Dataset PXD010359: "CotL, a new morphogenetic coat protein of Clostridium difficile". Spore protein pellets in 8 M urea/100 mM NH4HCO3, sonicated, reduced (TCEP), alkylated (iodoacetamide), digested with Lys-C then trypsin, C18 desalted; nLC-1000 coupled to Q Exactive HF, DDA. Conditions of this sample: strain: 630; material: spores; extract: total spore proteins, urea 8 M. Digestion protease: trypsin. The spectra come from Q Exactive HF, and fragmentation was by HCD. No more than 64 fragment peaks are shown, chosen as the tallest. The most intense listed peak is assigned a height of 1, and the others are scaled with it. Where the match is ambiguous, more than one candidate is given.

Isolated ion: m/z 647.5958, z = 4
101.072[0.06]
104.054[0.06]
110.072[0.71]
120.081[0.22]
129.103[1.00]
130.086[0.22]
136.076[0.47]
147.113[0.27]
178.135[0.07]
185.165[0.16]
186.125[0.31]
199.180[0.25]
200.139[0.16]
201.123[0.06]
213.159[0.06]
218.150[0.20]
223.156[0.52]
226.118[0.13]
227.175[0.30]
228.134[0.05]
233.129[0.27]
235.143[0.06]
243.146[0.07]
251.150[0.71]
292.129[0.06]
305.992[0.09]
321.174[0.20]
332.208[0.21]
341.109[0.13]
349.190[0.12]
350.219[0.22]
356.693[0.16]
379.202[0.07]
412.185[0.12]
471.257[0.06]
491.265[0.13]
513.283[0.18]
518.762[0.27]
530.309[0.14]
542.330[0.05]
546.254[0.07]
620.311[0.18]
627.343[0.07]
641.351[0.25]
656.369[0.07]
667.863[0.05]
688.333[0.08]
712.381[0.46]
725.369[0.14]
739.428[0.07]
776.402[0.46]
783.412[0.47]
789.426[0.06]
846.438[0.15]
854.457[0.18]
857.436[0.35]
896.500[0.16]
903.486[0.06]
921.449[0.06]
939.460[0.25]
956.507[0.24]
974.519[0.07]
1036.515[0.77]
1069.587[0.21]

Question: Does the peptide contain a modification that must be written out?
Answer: Nope.

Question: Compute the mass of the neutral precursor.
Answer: 2586.354 Da; that is (m/z − 1.00728) times 4.

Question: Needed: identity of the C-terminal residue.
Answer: Lysine (K).

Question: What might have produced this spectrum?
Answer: HLVYQAAINKDLGKPYGVEAAMAK (firm, 99%)

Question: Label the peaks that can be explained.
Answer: 101.072 (immonium Q) | 104.054 (immonium M) | 110.072 (immonium H) | 129.103 (y1-H2O) | 130.086 (y1-NH3) | 136.076 (immonium Y) | 147.113 (y1) | 185.165 (int. LV-CO) | 186.125 (int. GK) | 200.139 (y2-H2O) | 201.123 (y2-NH3) | 213.159 (int. LV) | 218.150 (y2) | 223.156 (a2) | 228.134 (int. IN) | 243.146 (int. NK) | 251.150 (b2) | 292.129 (int. YQ) | 321.174 (b5^2) | 332.208 (b3-H2O) | 349.190 (y3) | 350.219 (b3) | 356.693 (b6^2) | 471.257 (int. INKD) | 491.265 (y5) | 513.283 (b4) | 518.762 (y10^2) | 546.254 (int. PYGVE) | 620.311 (y6) | 627.343 (b11^2) | 667.863 (y13^2) | 712.381 (b6) | 725.369 (y14^2) | 776.402 (y8) | 783.412 (b7) | 789.426 (y15^2) | 846.438 (y16^2) | 896.500 (b8) | 921.449 (y9-H2O) | 939.460 (y9) | 1036.515 (y10)

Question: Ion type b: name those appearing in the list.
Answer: b2, b3, b4, b5, b6, b7, b8 and b11.